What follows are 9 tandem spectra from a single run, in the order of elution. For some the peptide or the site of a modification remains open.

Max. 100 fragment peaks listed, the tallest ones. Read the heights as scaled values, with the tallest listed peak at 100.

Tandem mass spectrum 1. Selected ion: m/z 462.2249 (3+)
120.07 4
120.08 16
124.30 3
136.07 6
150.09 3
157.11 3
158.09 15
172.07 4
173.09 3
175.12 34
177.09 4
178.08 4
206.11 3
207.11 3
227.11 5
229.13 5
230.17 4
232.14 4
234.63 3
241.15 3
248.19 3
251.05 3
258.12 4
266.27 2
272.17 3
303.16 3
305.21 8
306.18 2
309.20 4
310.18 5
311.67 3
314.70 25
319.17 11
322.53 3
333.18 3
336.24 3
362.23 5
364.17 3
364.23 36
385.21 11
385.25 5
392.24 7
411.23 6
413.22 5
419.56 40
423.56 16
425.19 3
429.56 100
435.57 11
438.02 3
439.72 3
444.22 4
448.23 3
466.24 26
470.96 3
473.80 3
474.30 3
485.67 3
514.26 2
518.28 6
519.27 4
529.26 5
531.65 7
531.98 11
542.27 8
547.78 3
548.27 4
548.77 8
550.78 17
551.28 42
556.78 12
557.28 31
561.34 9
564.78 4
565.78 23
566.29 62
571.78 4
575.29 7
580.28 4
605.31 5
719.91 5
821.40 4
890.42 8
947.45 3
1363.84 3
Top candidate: [TMTpro]-GSS[Phospho]FRFSGR, weak; alternatively [TMTpro]-GS[Phospho]SFRFSGR, weak
The peaks do not settle the modification site.
Identified fragments, taking the likeliest candidate: 175.12 is y1 | 232.14 is y2 | 319.17 is y3 | 466.24 is y4 | 311.67 is y5^2 | 385.21 is y6^2 | 362.23 is b1 | 157.11 is y1-H2O | 158.09 is y1-NH3 | 448.23 is y4-H2O | 605.31 is y5-NH3 | 303.16 is y5-NH3^2 | 518.28 is b3-H3PO4 | 411.23 is b5-H3PO4^2 | 429.56 is prec-H3PO4^3 | 120.08 is imm(F) | 305.21 is intact tag

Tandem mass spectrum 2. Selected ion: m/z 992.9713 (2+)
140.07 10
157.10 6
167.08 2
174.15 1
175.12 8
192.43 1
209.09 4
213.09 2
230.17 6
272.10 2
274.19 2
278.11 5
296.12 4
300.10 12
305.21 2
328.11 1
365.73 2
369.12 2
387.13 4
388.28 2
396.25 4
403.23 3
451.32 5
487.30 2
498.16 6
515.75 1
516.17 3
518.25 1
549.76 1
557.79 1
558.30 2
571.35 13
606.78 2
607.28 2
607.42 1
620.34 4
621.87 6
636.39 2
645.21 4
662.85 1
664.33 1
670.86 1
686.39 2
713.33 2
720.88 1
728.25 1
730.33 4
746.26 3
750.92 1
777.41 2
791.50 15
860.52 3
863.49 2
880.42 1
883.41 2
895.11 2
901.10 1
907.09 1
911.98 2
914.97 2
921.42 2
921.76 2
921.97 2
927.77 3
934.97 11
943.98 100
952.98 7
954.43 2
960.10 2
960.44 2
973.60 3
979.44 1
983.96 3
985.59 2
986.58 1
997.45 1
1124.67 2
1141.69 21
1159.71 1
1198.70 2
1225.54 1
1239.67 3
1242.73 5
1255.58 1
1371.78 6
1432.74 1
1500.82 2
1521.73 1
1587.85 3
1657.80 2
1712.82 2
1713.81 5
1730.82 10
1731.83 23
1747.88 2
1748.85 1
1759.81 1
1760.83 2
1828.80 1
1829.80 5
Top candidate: [Acetyl]-PC[Carbamidomethyl]SEETPAIS[Phospho]PSK[TMTpro]R, very strong
Theoretical neutral mass: 1983.9297 Da
Explained intensity: 58%
Identified fragments: 175.12 is y1 | 607.42 is y2 | 791.50 is y4 | 1239.67 is y8 | 620.34 is y8^2 | 670.86 is y9^2 | 140.07 is b1 | 300.10 is b2 | 387.13 is b3 | 516.17 is b4 | 645.21 is b5 | 746.26 is b6 | 860.52 is y5-H3PO4 | 973.60 is y6-H3PO4 | 1141.69 is y8-H3PO4 | 571.35 is y8-H3PO4^2 | 1242.73 is y9-H3PO4 | 621.87 is y9-H3PO4^2 | 1371.78 is y10-H3PO4 | 686.39 is y10-H3PO4^2 | 1500.82 is y11-H3PO4 | 750.92 is y11-H3PO4^2 | 1587.85 is y12-H3PO4 | 1747.88 is y13-H3PO4 | 369.12 is b3-H2O | 498.16 is b4-H2O | 728.25 is b6-H2O | 1712.82 is b13-H3PO4 | 272.10 is a2 | 943.98 is prec-H3PO4^2 | 983.96 is prec-H2O^2 | 305.21 is intact tag

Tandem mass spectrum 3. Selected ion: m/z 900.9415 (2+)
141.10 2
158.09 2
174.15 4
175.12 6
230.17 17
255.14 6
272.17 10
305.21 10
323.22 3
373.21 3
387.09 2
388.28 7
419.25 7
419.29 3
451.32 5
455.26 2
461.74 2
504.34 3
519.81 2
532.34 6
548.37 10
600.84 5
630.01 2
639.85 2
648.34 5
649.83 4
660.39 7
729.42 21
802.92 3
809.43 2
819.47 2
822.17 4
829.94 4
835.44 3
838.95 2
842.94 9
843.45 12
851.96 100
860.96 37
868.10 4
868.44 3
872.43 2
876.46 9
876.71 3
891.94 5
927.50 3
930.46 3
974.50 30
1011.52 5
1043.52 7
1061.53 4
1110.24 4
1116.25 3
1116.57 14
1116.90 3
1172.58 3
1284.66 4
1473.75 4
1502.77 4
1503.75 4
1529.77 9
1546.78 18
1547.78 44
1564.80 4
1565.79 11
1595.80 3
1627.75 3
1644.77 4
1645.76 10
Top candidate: [TMTpro]-NLQS[Phospho]PTQFQTPR, very strong
Theoretical neutral mass: 1799.8892 Da
Explained intensity: 41%
Identified fragments: 175.12 is y1 | 272.17 is y2 | 373.21 is y3 | 648.34 is y5 | 974.50 is y8 | 419.25 is b1 | 532.34 is b2 | 660.39 is b3 | 158.09 is y1-NH3 | 255.14 is y2-NH3 | 1043.52 is y9-H3PO4 | 1284.66 is y11-H3PO4 | 729.42 is b4-H3PO4 | 504.34 is a2 | 851.96 is prec-H3PO4^2 | 891.94 is prec-H2O^2 | 305.21 is intact tag

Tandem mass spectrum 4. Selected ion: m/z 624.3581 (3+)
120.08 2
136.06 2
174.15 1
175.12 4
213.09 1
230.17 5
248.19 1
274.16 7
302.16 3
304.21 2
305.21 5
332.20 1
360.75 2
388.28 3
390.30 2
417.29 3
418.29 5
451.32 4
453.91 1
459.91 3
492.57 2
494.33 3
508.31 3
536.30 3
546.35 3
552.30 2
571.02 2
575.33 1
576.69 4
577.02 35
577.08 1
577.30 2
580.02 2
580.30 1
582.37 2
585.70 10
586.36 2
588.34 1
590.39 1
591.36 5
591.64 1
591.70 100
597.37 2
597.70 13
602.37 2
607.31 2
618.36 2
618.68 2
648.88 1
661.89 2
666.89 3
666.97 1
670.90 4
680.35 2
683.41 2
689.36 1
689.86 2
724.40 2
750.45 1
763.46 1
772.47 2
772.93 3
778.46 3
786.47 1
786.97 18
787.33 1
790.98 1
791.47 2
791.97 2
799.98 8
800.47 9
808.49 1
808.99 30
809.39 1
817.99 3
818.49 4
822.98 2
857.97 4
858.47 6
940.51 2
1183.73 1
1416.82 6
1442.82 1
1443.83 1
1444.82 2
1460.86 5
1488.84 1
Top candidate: [TMTpro]-LQHS[Phospho]TSILRK[TMTpro], weak; alternatively [TMTpro]-LQHSTS[Phospho]ILRK[TMTpro], very weak; alternatively [TMTpro]-LQHST[Phospho]SILRK[TMTpro], very weak
The peaks do not settle the modification site.
Identified fragments, taking the likeliest candidate: 451.32 is y1 | 304.21 is y2^2 | 360.75 is y3^2 | 417.29 is y4^2 | 418.29 is b1 | 546.35 is b2 | 683.41 is b3 | 590.39 is y2-NH3 | 940.51 is b6-H3PO4 | 661.89 is b9-H3PO4^2 | 390.30 is a1 | 591.70 is prec-H3PO4^3 | 618.36 is prec-H2O^3 | 618.68 is prec-NH3^3 | 305.21 is intact tag

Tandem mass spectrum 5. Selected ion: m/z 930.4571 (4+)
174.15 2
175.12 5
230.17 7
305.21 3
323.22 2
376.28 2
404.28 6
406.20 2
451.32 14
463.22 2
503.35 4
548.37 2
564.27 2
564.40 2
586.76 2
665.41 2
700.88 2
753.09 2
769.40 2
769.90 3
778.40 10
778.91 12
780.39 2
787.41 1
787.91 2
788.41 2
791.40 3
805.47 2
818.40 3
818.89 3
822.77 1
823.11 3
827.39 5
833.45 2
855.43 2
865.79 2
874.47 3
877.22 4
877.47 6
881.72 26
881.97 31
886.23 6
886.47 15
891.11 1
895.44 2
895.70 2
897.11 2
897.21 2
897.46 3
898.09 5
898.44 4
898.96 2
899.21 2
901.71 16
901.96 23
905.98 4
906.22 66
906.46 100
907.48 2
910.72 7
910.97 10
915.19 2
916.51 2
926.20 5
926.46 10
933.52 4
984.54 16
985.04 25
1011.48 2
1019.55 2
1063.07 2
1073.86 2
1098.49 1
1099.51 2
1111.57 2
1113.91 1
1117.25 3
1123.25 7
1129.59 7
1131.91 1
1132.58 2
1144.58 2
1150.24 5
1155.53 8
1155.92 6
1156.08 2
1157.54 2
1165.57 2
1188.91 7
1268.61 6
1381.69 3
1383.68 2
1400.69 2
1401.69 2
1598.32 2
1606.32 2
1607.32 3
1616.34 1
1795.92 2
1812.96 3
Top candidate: [TMTpro]-VVSQSQPGS[Phospho]RSSS[Phospho]PGK[TMTpro]LLGSGYGGLTGGSSR, very weak; alternatively [TMTpro]-VVSQSQPGSRS[Phospho]SS[Phospho]PGK[TMTpro]LLGSGYGGLTGGSSR, very weak; alternatively [TMTpro]-VVSQSQPGSRSS[Phospho]S[Phospho]PGK[TMTpro]LLGSGYGGLTGGSSR, very weak
The peaks do not settle the modification site.
Identified fragments, taking the likeliest candidate: 175.12 is y1 | 406.20 is y4 | 463.22 is y5 | 564.27 is y6 | 791.40 is y9 | 1011.48 is y11 | 1155.53 is y13 | 1268.61 is y14 | 1381.69 is y15 | 984.54 is y18^2 | 404.28 is b1 | 503.35 is b2 | 805.47 is b5 | 933.52 is b6 | 855.43 is b18^3 | 827.39 is b13-H3PO4^2 | 376.28 is a1 | 926.20 is prec-NH3^4 | 305.21 is intact tag | 926.46 is prec-NH3^4 13C | 985.04 is y18^2 13C

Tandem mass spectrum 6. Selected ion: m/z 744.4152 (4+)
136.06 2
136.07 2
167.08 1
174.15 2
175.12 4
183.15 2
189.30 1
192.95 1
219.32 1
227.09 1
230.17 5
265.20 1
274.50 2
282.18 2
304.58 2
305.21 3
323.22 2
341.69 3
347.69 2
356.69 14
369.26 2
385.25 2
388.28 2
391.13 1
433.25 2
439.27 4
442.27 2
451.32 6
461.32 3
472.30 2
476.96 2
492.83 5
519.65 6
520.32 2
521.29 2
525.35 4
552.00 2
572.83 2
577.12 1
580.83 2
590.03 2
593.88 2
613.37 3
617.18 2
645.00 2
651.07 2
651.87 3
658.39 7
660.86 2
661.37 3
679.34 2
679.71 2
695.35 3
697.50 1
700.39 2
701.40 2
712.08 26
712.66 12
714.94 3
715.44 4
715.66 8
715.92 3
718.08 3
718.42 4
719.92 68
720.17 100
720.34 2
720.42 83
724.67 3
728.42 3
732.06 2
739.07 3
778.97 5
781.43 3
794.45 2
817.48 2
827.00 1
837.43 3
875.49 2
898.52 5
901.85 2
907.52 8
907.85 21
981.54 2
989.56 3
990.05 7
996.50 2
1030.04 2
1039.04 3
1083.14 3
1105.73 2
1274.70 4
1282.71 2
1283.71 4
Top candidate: [TMTpro]-K[TMTpro]LAAGHELQPLAIVDQRPSS[Phospho]R, weak; alternatively [TMTpro]-K[TMTpro]LAAGHELQPLAIVDQRPS[Phospho]SR, weak
The peaks do not settle the modification site.
Identified fragments, taking the likeliest candidate: 175.12 is y1 | 369.26 is b1^2 | 461.32 is b3^2 | 525.35 is b5^2 | 593.88 is b6^2 | 658.39 is b7^2 | 439.27 is b7^3 | 714.94 is b8^2 | 476.96 is b8^3 | 778.97 is b9^2 | 519.65 is b9^3 | 552.00 is b10^3 | 613.37 is b12^3 | 651.07 is b13^3 | 1083.14 is b15^2 | 356.69 is y6-H3PO4^2 | 660.86 is y12-H3PO4^2 | 781.43 is y14-H3PO4^2 | 719.92 is prec-H3PO4^4 | 282.18 is PLA internal | 305.21 is intact tag | 720.17 is prec-H3PO4^4 13C | 720.42 is prec-H3PO4^4 13C2

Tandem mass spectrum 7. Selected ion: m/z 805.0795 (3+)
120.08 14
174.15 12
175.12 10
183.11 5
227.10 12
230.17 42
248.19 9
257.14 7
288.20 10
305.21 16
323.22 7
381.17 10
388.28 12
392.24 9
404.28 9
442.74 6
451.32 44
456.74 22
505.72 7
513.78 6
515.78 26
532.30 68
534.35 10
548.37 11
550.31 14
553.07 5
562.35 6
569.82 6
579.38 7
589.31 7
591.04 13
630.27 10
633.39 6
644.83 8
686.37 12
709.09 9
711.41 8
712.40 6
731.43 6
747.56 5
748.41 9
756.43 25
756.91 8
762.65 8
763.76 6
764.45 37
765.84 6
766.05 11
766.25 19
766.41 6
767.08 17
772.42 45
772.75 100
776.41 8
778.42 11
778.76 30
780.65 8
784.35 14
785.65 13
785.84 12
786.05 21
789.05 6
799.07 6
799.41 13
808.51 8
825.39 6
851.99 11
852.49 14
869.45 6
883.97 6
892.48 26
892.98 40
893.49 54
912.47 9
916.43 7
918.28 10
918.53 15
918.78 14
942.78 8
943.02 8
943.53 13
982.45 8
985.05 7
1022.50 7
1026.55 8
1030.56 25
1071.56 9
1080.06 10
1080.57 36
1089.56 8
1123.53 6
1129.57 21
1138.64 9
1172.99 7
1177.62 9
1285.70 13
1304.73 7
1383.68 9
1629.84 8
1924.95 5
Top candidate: [TMTpro]-TGS[Phospho]PGPELLFHEGQQK[TMTpro], strong; alternatively [TMTpro]-T[Phospho]GSPGPELLFHEGQQK[TMTpro], very weak
The peaks do not settle the modification site.
Theoretical neutral mass: 2412.2336 Da
Explained intensity: 46%
Identified fragments, taking the likeliest candidate: 451.32 is y1 | 579.38 is y2 | 764.45 is y4 | 893.49 is y5 | 1030.56 is y6 | 515.78 is y6^2 | 1177.62 is y7 | 589.31 is y7^2 | 892.48 is y13^2 | 630.27 is b3 | 784.35 is b5 | 1123.53 is b8 | 1383.68 is b10 | 825.39 is b12^2 | 562.35 is y2-NH3 | 883.97 is y13-NH3^2 | 532.30 is b3-H3PO4 | 686.37 is b5-H3PO4 | 912.47 is b7-H3PO4 | 1138.64 is b9-H3PO4 | 1285.70 is b10-H3PO4 | 776.41 is b12-H3PO4^2 | 772.42 is prec-H3PO4^3 | 799.07 is prec-H2O^3 | 799.41 is prec-NH3^3 | 381.17 is PGPE internal | 120.08 is imm(F) | 305.21 is intact tag | 772.75 is prec-H3PO4^3 13C | 892.98 is y13^2 13C

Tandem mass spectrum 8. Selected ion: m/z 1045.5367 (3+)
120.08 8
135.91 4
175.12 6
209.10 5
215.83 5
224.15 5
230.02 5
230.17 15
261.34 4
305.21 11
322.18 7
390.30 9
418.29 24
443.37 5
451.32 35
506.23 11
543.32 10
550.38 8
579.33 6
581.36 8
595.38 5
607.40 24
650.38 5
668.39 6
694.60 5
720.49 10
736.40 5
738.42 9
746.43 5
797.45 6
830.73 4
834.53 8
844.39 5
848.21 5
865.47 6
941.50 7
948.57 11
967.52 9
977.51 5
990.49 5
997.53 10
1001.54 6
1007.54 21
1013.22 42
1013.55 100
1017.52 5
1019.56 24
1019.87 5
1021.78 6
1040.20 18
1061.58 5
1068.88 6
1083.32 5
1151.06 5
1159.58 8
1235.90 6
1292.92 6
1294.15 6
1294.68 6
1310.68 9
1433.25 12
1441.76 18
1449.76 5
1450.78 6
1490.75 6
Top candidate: [TMTpro]-IYSQS[Phospho]TLSLSTVANEAHNNLGVK[TMTpro], moderate; alternatively [TMTpro]-IYSQST[Phospho]LSLSTVANEAHNNLGVK[TMTpro], very weak; alternatively [TMTpro]-IYS[Phospho]QSTLSLSTVANEAHNNLGVK[TMTpro], very weak
The peaks do not settle the modification site.
Identified fragments, taking the likeliest candidate: 451.32 is y1 | 550.38 is y2 | 607.40 is y3 | 720.49 is y4 | 834.53 is y5 | 948.57 is y6 | 543.32 is y7^2 | 418.29 is b1 | 581.36 is b2 | 668.39 is b3 | 650.38 is b3-H2O | 865.47 is b5-H3PO4 | 390.30 is a1 | 305.21 is intact tag

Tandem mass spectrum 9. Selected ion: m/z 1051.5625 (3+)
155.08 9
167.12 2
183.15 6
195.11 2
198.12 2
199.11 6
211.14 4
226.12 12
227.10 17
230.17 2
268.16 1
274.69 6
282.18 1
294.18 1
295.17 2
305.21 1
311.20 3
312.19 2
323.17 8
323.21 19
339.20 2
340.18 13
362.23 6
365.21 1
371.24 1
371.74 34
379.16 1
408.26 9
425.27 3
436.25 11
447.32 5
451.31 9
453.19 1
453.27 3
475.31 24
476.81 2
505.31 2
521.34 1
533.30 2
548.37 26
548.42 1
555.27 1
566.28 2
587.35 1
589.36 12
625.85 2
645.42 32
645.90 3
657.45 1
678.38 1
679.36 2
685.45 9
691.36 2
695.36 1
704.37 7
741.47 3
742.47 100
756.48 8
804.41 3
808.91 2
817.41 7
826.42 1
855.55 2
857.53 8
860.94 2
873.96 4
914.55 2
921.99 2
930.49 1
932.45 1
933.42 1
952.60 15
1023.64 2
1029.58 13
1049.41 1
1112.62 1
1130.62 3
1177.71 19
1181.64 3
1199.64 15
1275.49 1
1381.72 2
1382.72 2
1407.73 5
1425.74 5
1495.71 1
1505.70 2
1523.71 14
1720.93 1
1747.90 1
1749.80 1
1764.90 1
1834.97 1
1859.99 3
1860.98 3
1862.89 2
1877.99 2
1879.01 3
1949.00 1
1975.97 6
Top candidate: [TMTpro]-GIPLATGDTS[Phospho]PEPELLPGAPLPPPK[TMTpro], very strong
Theoretical neutral mass: 3151.7067 Da
Explained intensity: 84%
Identified fragments: 451.31 is y1 | 548.37 is y2 | 274.69 is y2^2 | 645.42 is y3 | 323.21 is y3^2 | 742.47 is y4 | 371.74 is y4^2 | 855.55 is y5 | 952.60 is y6 | 476.81 is y6^2 | 1023.64 is y7 | 1177.71 is y9 | 589.36 is y9^2 | 645.90 is y10^2 | 362.23 is b1 | 475.31 is b2 | 685.45 is b4 | 756.48 is b5 | 857.53 is b6 | 914.55 is b7 | 1029.58 is b8 | 1130.62 is b9 | 1523.71 is b12 | 1749.80 is b14 | 1862.89 is b15 | 1975.97 is b16 | 1112.62 is b9-H2O | 1199.64 is b10-H3PO4 | 1425.74 is b12-H3PO4 | 1505.70 is b12-H2O | 1764.90 is b15-H3PO4 | 1877.99 is b16-H3PO4 | 447.32 is a2 | 657.45 is a4 | 155.08 is PG internal | 167.12 is PP-CO internal | 183.15 is IP-CO internal | 195.11 is PP internal | 199.11 is PE-CO internal | 211.14 is IP internal | 226.12 is PGA internal | 227.10 is PE internal | 268.16 is LPG internal | 282.18 is PLA internal | 323.17 is PGAP internal | 339.20 is LPGA internal | 340.18 is PEL internal | 436.25 is PGAPL internal | 453.19 is PEPE internal | 453.27 is PELL internal | 533.30 is PGAPLP internal | 555.27 is PLATGD internal | 566.28 is PEPEL internal | 679.36 is PEPELL internal | 305.21 is intact tag | 1879.01 is b16-H3PO4 13C

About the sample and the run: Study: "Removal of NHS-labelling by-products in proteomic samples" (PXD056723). Species listed for the study: Homo sapiens and Bos taurus. Sample details: strain: Expi293; material: cell line tryptic peptides; treatment: pooled quench conditions; extract: phosphopeptide enriched (Zr IMAC); pooled channels: Tris, hydroxylamine, methylamine quench. Cleaved with trypsin. How were the spectra acquired? On Orbitrap Ascend, using HCD.